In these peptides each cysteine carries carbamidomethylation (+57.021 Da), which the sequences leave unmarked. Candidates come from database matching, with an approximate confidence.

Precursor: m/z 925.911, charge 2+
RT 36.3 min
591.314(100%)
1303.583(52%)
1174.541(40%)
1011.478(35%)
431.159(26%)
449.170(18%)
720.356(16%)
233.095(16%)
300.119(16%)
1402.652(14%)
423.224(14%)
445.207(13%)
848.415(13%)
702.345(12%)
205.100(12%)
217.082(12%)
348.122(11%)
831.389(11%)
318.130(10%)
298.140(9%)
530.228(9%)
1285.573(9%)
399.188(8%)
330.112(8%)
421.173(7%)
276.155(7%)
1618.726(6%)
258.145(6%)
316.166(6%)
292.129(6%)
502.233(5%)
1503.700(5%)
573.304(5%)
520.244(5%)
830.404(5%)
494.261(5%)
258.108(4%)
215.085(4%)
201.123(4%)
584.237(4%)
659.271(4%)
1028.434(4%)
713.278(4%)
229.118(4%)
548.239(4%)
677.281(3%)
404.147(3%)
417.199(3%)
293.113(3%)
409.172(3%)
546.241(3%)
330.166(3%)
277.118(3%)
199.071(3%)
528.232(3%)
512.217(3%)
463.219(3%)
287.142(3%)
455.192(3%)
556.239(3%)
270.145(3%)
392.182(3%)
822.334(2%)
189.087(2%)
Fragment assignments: 276.155 = y2 +EK, 423.224 = y3 +F, 494.261 = y4 +A, 591.314 = y5 +P, 720.356 = y6 +E, 848.415 = y7 +Q, 1011.478 = y8 +Y, 1174.541 = y9 +Y, 1303.583 = y10 +E, 1402.652 = y11 +V, 1503.700 = y12 +T, 1618.726 = y13 +D, 233.095 = b2 +MT, 348.122 = b3 +D, 449.170 = b4 +T, 548.239 = b5 +V, 677.281 = b6 +E, 258.145 = y2-H2O, 573.304 = y5-H2O, 702.345 = y6-H2O, 830.404 = y7-H2O, 831.389 = y7-NH3, 1285.573 = y10-H2O, 215.085 = b2-H2O, 330.112 = b3-H2O, 431.159 = b4-H2O, 530.228 = b5-H2O, 659.271 = b6-H2O, 822.334 = b7-H2O, 205.100 = a2, 421.173 = a4, 520.244 = a5, 189.087 = int. TD-CO, 199.071 = int. TD-H2O, 201.123 = int. TV, 217.082 = int. TD, 229.118 = int. VE, 258.108 = int. QE, 277.118 = int. FE, 292.129 = int. YQ, 293.113 = int. EY, 298.140 = int. EPA, 300.119 = int. TDT-H2O, 316.166 = int. PAF, 318.130 = int. TDT, 330.166 = int. TVE, 392.182 = int. VEY, 417.199 = int. TDTV, 445.207 = int. EPAF, 455.192 = int. YYQ, 584.237 = int. EYYQ
Candidate: MTDTVEYYQEPAFEK (confidence 0.99)
Monoisotopic mass: 1849.8080 Da | Bond coverage: 12 of 14 | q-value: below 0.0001 | From protein: Mitochondrial import inner membrane translocase subunit TIM50 (CTHT_0074700, G0SI68) | Residues: 207-221 | Measured neutral mass: 1849.807 Da | Order not shown by the fragments: M1-T2, E14-K15

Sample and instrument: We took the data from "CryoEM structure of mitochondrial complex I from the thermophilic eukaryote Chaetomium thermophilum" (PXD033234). This sample is of Thermochaetoides thermophila origin. Sample details: material: purified mitochondrial complex I. Proteins were proteolysed with trypsin. Fragment spectra were generated by HCD and measured on Orbitrap Fusion Lumos.